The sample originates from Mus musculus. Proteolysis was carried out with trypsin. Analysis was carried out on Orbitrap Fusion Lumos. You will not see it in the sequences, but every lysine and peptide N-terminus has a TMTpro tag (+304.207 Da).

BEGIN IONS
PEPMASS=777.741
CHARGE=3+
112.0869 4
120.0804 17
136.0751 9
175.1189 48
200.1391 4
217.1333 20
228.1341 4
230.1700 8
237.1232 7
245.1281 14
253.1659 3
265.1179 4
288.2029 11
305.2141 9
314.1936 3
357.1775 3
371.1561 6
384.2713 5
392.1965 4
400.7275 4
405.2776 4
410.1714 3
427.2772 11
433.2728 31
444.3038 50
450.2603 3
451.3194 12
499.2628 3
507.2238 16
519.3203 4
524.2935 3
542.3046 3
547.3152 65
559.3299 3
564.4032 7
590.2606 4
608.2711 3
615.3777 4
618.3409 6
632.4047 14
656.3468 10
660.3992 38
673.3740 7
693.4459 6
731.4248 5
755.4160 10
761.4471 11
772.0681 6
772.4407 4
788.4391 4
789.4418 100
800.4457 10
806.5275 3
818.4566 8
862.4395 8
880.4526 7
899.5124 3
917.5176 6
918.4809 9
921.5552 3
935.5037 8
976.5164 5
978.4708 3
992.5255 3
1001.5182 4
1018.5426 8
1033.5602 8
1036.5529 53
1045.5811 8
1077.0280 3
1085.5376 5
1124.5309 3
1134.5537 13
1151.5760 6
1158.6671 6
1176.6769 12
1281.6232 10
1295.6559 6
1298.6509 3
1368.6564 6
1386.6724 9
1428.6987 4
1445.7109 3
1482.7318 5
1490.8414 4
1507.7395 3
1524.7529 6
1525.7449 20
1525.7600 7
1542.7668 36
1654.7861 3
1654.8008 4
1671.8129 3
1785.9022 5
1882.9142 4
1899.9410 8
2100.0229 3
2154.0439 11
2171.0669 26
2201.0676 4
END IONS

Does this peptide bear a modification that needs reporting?
None.

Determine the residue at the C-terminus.
Arginine, i.e. R.

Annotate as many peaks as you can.
175.12	y1
444.30	y3
559.33	y4
673.37	y5
772.44	y6
935.50	y7
1036.55	y8
1151.58	y9
1298.65	y10
1445.71	y11
1542.77	y12
1671.81	y13
433.27	b1
547.32	b2
660.40	b3
789.44	b4
1033.56	b6
1295.66	b8
314.19	y2-NH3
427.28	y3-NH3
542.30	y4-NH3
656.35	y5-NH3
755.42	y6-NH3
918.48	y7-NH3
1018.54	y8-H2O
1134.55	y9-NH3
1281.62	y10-NH3
1428.70	y11-NH3
1524.75	y12-H2O
1525.74	y12-NH3
1654.79	y13-NH3
405.28	a1
519.32	a2
632.40	a3
761.45	a4
772.07	prec-NH3^3+
200.14	int. NL-CO
217.13	int. PF-CO
228.13	int. NL
237.12	int. TY-CO
245.13	int. PF
265.12	int. TY
357.18	int. NLE
392.20	int. PFF
410.17	int. FFD
499.26	int. NDLR
507.22	int. PFFD
608.27	int. PFFDT
112.09	imm. R-NH3
120.08	imm. F
136.08	imm. Y
305.21	whole tag
1525.76	y12-H2O isotope

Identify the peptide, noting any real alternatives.
  QNLEPFFDTYVNDLRR	0.99

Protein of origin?
Keratin, type II cytoskeletal 75 (Krt75, Q8BGZ7), residues 195 to 210.

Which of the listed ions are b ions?
b1, b2, b3, b4, b6 and b8.

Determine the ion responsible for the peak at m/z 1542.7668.
The signal at m/z 1542.7668 is annotated y12: the last 12 residues (PFFDTYVNDLRR), charge 1+.

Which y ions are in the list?
y1, y3, y4, y5, y6, y7, y8, y9, y10, y11, y12 and y13.